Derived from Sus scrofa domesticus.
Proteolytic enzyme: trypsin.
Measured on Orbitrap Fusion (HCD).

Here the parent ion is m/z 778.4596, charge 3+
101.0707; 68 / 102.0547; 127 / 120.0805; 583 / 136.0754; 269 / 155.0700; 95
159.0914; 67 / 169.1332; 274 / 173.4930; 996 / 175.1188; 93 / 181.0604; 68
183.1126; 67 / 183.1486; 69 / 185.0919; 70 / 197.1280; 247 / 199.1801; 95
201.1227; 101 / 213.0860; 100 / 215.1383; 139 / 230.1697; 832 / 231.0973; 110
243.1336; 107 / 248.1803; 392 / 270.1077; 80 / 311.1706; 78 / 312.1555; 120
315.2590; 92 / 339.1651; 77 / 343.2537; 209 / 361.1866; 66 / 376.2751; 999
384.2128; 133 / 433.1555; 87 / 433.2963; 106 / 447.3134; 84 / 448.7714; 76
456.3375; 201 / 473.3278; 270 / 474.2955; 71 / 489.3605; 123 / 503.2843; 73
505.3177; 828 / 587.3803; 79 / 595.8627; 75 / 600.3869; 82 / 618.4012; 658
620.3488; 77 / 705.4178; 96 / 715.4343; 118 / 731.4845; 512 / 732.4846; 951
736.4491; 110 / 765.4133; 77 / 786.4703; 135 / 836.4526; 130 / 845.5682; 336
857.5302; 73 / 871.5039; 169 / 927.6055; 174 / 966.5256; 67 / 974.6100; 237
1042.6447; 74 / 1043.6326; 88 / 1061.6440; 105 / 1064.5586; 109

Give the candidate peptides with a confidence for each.
(+229.16)-LLYLLESTEDPVIIEK(+229.16)
Match confidence: very strong
Other possibilities: none in contention

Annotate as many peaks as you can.
376.2751 -> y(1), 505.3177 -> y(2), 618.4012 -> y(3), 731.4845 -> y(4), 927.6055 -> y(6), 343.2537 -> b(1), 456.3375 -> b(2), 732.4846 -> b(4), 845.5682 -> b(5), 974.6100 -> b(6), 1061.6440 -> b(7), 600.3869 -> y(3)-18, 1043.6326 -> b(7)-18, 315.2590 -> a(1), 169.1332 -> PV-28 internal, 185.0919 -> DP-28 internal, 197.1280 -> PV internal, 213.0860 -> DP internal, 215.1383 -> LE-28 internal, 231.0973 -> TE internal, 243.1336 -> LE internal, 312.1555 -> DPV internal, 433.1555 -> STED internal, 102.0547 -> imm E, 136.0754 -> imm Y, 230.1697 -> intact tag

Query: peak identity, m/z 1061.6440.
You are looking at b(7) at m/z 1061.6440, which corresponds to the first 7 residues (LLYLLES), charge 1+.